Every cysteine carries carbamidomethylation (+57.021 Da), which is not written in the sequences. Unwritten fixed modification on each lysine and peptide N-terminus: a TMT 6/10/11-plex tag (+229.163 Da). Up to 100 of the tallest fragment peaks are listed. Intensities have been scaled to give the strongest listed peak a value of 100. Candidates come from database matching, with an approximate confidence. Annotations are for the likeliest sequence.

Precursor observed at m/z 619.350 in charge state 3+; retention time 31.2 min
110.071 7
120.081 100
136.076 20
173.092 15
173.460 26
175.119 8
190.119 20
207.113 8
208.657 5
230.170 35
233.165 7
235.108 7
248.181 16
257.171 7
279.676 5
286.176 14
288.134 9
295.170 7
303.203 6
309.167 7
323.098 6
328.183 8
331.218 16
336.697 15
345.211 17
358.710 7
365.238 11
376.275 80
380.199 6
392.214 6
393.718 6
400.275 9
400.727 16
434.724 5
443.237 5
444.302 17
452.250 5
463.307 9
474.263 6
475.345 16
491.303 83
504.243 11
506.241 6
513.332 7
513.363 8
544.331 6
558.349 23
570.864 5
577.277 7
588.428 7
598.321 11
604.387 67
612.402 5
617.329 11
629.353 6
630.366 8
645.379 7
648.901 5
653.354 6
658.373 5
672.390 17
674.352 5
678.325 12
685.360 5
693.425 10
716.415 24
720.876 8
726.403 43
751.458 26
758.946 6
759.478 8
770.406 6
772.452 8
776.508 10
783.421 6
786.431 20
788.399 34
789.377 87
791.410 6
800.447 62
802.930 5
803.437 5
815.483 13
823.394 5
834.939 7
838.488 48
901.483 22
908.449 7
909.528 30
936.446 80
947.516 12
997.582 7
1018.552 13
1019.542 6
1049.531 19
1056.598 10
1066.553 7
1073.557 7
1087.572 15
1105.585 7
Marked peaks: F immonium at 120.081 | whole tag at 230.170 | b1 at 331.218 | y1 at 376.275 | b2 at 444.302 | y2 at 491.303 | b3 at 558.349 | y3 at 604.387 | b4 at 672.390 | y4 at 751.458 | a5 at 772.452 | b5-NH3 at 783.421 | b5 at 800.447 | y5 at 838.488 | y6 at 909.528 | b6 at 947.516 | b7 at 1018.552 | y7 at 1056.598 | b8-H2O at 1087.572 | b8 at 1105.585
Rank 1: TLNNQFASFIDK (high)
Mods: only the fixed ones
Elemental formula: C79[13C]8H136N18[15N]2O24
Monoisotopic mass: 1855.0245 Da
Cleavages seen: 11 of 11
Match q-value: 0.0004
From protein: Keratin, type II cytoskeletal 78 (KRT78, Q8N1N4)
Species: Homo sapiens
Precursor neutral mass: 1855.028 Da

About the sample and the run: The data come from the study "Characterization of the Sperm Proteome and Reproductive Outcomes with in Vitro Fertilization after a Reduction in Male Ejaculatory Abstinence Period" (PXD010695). The specimen is from Homo sapiens. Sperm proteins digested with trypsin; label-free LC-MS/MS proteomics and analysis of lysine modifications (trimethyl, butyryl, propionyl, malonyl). Sample details: material: sperm from semen; clinical group: normal. Digestion: trypsin. Spectra from Orbitrap Fusion, fragmentation method HCD.